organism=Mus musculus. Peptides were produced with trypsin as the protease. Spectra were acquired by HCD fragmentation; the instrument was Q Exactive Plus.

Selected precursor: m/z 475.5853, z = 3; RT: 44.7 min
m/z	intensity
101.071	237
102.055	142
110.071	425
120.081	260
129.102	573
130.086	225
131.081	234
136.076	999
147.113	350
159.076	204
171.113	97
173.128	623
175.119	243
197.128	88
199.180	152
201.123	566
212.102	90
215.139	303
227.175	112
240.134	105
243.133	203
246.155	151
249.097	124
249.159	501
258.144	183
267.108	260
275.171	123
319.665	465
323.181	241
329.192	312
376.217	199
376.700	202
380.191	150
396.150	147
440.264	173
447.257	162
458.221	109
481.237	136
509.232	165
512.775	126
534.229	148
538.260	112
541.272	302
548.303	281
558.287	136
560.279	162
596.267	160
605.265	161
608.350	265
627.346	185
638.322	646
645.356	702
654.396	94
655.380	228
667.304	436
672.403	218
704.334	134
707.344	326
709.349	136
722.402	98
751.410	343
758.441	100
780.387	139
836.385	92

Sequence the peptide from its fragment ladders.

With m/z 475.5853 and charge 3+, the precursor has a neutral mass of 1423.734 Da.

y ladder from the C-terminus, baseline water + proton = 19.018:
y1 147.113: +128.095 = K
y2 275.171: +128.058 = Q
y3 376.217: +101.046 = T
y4 447.257: +71.040 = A
y5 548.303: +101.046 = T
y6 645.356: +97.053 = P
y7 758.441: +113.085 = L/I
What remains between the final y ion and the whole peptide (MH+)? 666.30 = a stretch that the mass alone does not identify

b ladder, read from the N-terminal end, beginning with a proton (1.007):
b2 159.076: +158.069 = a gap (could be A + S, or G + T, in either order)
b 538.260: +379.184 = a stretch that the mass alone does not identify
b 667.304: +129.044 = E
b 780.387: +113.083 = L/I

Combined: <gap 158.069><gap 379.184>ELPTATQK. These steps give only the mass of each gap. Any L could be I.

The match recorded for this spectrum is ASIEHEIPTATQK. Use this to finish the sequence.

Gap 158.069 -> AS (158.069)
Gap 379.184 -> IEH (379.186)
Calculated mass 1423.731 Da; observed 1423.734 Da.

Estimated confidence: 99%
Labelled peaks: 147.113 -> y1 +K | 275.171 -> y2 +Q | 376.217 -> y3 +T | 447.257 -> y4 +A | 548.303 -> y5 +T | 645.356 -> y6 +P | 323.181 -> y6^2 | 758.441 -> y7 +I | 512.775 -> y9^2 +HE | 159.076 -> b2 +AS | 538.260 -> b5 +IEH | 667.304 -> b6 +E | 780.387 -> b7 +I | 129.102 -> y1-H2O | 130.086 -> y1-NH3 | 258.144 -> y2-NH3 | 627.346 -> y6-H2O | 131.081 -> a2 | 380.191 -> int(IEH) | 396.150 -> int(EHE) | 509.232 -> int(IEHE) | 101.071 -> Q immonium | 102.055 -> E immonium | 110.071 -> H immonium